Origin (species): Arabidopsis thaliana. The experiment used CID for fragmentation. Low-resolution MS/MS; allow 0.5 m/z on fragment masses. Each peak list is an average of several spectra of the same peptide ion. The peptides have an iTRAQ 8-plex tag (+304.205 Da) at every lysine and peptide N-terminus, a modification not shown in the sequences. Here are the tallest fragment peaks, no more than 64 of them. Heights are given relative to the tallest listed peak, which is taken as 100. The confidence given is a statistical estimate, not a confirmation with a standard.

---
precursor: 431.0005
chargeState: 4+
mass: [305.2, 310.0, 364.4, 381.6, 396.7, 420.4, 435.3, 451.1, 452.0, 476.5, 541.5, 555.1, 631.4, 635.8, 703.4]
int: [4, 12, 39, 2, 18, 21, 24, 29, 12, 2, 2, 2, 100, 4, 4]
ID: RLESHYPVLFR
Chance of being right: 99%
Alternative assignments: none close
Calculated mass: 1719.9727 Da; Intensity explained: 73%; Bond coverage: 5 of 10; Protein: Glycine dehydrogenase (decarboxylating) 2, mitochondrial (GLDP2, O80988); Position in protein: 872-882
Marked peaks: {"305.2": "y(2)-NH3", "310.0": "b(5)^3", "364.4": "b(6)^3", "396.7": "b(7)^3", "435.3": "y(3)", "631.4": "y(5)", "703.4": "b(3)"}